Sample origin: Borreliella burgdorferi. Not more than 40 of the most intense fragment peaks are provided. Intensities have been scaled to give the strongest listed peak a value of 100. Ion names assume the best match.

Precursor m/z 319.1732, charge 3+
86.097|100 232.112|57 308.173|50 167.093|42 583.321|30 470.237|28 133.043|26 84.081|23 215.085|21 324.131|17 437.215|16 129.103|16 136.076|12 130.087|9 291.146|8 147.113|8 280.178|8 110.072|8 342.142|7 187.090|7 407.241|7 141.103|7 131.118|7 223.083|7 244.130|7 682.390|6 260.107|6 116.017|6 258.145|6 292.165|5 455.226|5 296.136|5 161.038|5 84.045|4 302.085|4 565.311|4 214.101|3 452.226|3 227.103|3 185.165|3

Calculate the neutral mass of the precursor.
Mass (neutral) 954.498 Da, computed as (m/z − 1.00728) × 3.

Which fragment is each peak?
84.045 imm E-H2O; 84.081 imm K-NH3; 86.097 imm L/I; 110.072 imm H; 133.043 a1; 232.112 a2; 260.107 b2; 292.165 y5++; 324.131 y3-H2O; 342.142 y3; 437.215 y4-H2O; 455.226 y4; 565.311 y5-H2O; 583.321 y5

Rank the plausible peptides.
C[Carbamidomethyl]VLKIGEH
Reliability: firm

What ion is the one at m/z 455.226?
The signal at m/z 455.226 is annotated y4: the last 4 residues (IGEH), charge 1+.

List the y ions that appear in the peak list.
y3, y4 and y5.

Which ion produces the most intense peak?
The m/z 86.097 peak is imm L/I, meaning the immonium ion of leucine or isoleucine.